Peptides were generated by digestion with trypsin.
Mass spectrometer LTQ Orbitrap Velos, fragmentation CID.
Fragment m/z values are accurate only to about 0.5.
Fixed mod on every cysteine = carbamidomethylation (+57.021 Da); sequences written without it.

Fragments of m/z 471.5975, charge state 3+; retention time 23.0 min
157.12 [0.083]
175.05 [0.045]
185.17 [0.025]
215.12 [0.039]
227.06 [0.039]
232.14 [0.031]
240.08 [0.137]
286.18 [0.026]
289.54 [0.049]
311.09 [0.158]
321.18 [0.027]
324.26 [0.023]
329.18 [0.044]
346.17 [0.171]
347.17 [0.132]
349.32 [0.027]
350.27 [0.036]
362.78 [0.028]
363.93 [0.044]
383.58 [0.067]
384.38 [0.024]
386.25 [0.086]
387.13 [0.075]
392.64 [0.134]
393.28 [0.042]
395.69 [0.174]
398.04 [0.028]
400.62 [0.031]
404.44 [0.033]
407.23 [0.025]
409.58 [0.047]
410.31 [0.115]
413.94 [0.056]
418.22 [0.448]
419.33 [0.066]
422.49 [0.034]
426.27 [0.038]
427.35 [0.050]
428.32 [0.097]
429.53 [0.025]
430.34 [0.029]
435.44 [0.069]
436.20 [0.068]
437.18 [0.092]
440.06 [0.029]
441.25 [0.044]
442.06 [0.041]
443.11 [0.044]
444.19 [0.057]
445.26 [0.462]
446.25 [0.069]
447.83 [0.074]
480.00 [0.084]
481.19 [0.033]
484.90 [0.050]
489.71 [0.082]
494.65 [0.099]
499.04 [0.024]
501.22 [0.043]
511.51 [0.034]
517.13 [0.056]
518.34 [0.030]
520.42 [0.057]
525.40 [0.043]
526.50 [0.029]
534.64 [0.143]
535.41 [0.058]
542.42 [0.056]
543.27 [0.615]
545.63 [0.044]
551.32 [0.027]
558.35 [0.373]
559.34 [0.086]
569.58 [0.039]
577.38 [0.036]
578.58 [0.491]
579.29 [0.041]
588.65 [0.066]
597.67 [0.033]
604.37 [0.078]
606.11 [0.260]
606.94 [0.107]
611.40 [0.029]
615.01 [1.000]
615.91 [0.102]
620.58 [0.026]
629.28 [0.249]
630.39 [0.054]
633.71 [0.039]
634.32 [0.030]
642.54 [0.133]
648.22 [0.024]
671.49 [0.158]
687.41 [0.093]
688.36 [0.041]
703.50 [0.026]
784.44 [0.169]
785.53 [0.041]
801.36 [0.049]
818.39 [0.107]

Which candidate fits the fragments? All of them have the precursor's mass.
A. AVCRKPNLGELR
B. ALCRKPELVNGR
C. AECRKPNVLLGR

B. Match counts for b and y ions: 5 for A, 17 for B and 9 for C.

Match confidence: 99%
Peak annotations: y10++ at 615.01, y4 at 445.26, y5 at 558.35, b5 at 629.28, y3 at 346.17, y7 at 784.44, y11++ at 671.49, b9++ or y9++ at 534.64, y7++ at 392.64, y10+++ at 410.31, b7++ or y4-NH3 at 428.32, y6 at 687.41, y5 M+1 at 559.34, a2 or y1-H2O at 157.12, y4 M+1 at 446.25, b5 M+1 at 630.39, y1 at 175.05, b4 at 501.22, y6 M+1 at 688.36, y7 M+1 at 785.53, y2 at 232.14, b2 at 185.17